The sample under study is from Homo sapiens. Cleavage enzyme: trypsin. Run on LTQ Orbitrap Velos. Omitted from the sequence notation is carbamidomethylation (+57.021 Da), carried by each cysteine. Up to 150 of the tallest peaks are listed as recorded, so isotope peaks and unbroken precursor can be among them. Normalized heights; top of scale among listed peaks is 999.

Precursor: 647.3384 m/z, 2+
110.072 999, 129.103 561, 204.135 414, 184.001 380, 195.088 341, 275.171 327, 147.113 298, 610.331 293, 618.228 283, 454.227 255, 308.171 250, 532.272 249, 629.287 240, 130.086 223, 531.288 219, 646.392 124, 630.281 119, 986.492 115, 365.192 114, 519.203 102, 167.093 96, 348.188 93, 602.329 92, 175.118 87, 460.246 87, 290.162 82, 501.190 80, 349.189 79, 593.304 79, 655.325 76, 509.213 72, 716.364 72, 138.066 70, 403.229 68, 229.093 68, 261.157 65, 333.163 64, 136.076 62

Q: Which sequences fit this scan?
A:
#1 LGHGVNNAAGQAGK [99%]

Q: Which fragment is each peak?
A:
110.072  imm. H
129.103  y1-H2O
130.086  y1-NH3
147.113  y1
167.093  int(GH-CO)
195.088  int(GH)
204.135  y2
229.093  int(NN)
275.171  y3
290.162  b3-H2O
308.171  b3
365.192  b4
403.229  y4
460.246  y5
531.288  y6
602.329  y7
716.364  y8
986.492  y11